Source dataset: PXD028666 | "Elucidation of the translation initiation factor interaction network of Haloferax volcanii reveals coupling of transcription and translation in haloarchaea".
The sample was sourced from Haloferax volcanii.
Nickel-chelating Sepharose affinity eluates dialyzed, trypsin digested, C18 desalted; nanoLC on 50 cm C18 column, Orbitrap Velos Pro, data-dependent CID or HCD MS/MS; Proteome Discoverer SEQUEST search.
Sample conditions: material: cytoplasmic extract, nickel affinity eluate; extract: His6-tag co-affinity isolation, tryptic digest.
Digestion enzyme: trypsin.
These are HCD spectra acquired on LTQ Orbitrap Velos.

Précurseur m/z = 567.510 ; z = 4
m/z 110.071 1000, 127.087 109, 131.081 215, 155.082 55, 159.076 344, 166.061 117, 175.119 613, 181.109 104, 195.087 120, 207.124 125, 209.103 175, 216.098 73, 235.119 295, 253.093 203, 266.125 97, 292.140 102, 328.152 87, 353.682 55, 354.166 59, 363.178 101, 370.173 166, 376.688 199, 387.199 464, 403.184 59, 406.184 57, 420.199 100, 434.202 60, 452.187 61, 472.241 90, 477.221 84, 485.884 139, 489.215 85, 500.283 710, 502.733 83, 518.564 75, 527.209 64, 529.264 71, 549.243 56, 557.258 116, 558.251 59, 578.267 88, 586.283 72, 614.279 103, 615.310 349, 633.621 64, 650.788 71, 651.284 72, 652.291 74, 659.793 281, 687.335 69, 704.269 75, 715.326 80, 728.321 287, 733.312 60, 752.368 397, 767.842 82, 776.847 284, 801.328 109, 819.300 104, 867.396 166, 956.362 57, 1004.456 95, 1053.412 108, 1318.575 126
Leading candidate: TGGPGHAHPHGQEHDHDIPDR [99%]
PTMs: none
Share of listed intensity explained: 83%
Observed mass: 2266.011 Da
Residues whose order the peaks leave open: T1-G2, H6-A7, G11-E13, P19-D20
Annotation: H immonium = 110.071, int(GP-CO) = 127.087, a2 = 131.081, int(GP) = 155.082, b2 = 159.076, y1 = 175.119, int(HA-CO) = 181.109, int(GH) = 195.087, int(HP-CO) = 207.124, int(HA) = 209.103, b3 = 216.098, int(HP) = 235.119, int(HD) = 253.093, int(GHA) = 266.125, int(PGH) = 292.140, int(PGHA) = 363.178, b5 = 370.173, y6(2+) = 376.688, y3 = 387.199, int(GHAH) = 403.184, int(PHGQ) = 420.199, y7(2+) = 434.202, int(HGQE) = 452.187, y12(3+) = 485.884, y4 = 500.283, y8(2+) = 502.733, int(PHGQE) = 549.243, y9-H2O(2+) = 558.251, b7 = 578.267, y5 = 615.310, y11-H2O(2+) = 650.788, y11-NH3(2+) = 651.284, y17(3+) = 652.291, y11(2+) = 659.793, a8 = 687.335, b8 = 715.326, y12(2+) = 728.321, y6 = 752.368, y13-H2O(2+) = 767.842, y13(2+) = 776.847, y7 = 867.396, y8 = 1004.456, y11 = 1318.575